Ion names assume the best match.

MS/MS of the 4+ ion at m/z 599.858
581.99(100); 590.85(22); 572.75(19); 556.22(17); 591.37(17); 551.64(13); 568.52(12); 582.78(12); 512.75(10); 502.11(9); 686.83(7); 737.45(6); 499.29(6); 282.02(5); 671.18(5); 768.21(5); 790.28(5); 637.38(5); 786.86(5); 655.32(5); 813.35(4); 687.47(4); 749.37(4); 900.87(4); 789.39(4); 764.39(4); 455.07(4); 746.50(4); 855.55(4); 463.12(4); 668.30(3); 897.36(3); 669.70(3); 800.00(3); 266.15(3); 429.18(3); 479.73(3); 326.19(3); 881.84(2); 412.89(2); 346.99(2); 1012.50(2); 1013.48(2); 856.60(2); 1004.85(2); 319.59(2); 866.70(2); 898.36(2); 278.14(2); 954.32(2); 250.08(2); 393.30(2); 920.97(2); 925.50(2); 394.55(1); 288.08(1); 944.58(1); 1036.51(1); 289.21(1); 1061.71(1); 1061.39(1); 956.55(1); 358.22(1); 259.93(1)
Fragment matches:
- 512.75: b10 2+
- 686.83: y13 2+
- 499.29: b5
- 637.38: y12 2+
- 687.47: y6
- 855.55: b17 2+
Proposed sequence: ALTRGEALLVVLVSSVTEANIIK 0.90
Modifications: none
Intensity explained: 9%
Bonds covered: 4 of 22
Protein's organism: Saccharomyces cerevisiae
Precursor neutral mass: 2395.403 Da
Stretches of unproven order: A1-G5, E6-V10, L12-T17, E18-K23

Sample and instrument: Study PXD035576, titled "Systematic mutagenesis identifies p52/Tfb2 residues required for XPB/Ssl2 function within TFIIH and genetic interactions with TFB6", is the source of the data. The sample under study is from Saccharomyces cerevisiae. Recorded for this sample: material: Rad3-protein A immunoprecipitate (TFIIH) from whole-cell extract; medium: CSM minus leucine; extract: IgG pull-down, TEV elution, trypsin digest. Protease used: trypsin. MS/MS acquired on Orbitrap Eclipse. Low-resolution MS/MS; allow 0.5 m/z on fragment masses.